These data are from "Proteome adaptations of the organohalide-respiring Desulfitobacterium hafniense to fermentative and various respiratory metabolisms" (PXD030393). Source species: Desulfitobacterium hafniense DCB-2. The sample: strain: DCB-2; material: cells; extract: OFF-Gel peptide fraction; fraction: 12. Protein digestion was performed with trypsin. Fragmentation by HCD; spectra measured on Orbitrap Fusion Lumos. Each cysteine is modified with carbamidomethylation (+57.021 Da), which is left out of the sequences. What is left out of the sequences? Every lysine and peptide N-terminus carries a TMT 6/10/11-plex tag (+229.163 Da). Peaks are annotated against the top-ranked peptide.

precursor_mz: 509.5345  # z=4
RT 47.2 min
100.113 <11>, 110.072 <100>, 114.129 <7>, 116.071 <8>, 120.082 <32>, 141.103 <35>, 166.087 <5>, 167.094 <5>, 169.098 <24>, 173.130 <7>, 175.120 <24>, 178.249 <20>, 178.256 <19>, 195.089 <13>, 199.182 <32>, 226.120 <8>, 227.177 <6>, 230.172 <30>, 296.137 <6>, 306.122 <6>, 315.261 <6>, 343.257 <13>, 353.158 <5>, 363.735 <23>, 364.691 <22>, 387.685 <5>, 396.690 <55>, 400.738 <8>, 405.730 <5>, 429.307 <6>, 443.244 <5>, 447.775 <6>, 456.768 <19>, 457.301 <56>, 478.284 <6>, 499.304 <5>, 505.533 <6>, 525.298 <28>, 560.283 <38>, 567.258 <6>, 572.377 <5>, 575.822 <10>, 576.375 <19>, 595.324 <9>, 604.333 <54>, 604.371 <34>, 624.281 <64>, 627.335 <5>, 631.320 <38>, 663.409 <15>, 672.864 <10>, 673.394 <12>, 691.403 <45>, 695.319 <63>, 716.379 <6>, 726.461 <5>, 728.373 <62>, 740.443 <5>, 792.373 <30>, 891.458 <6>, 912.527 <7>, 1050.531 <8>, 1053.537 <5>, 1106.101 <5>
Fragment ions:
110.072  imm(H)
120.082  imm(F)
167.094  int. HG-CO
175.120  y1
195.089  int. HG
230.172  tag ion
296.137  int. HGT
315.261  a1
343.257  b1
353.158  int. GTHG
363.735  y4(2+)
405.730  b5-H2O(2+)
429.307  a2
443.244  b6(2+)
456.768  y6(2+)
457.301  b2
525.298  y7(2+)
572.377  y3-NH3
575.822  y8(2+)
576.375  a3
595.324  y9-H2O(2+)
604.333  y9(2+)
604.371  b3
663.409  a4
672.864  y10(2+)
673.394  b4-H2O
691.403  b4
716.379  y11(2+)
726.461  y4
912.527  y6
Candidates:
1. LNFSHGTHGEHGKR | 0.99
Calculated monoisotopic mass: 2034.0913 Da; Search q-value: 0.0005; Source protein: Pyruvate kinase (Dhaf_2755, B8FWG8); Order not fixed by the main ion series: G9-E10, H11-K13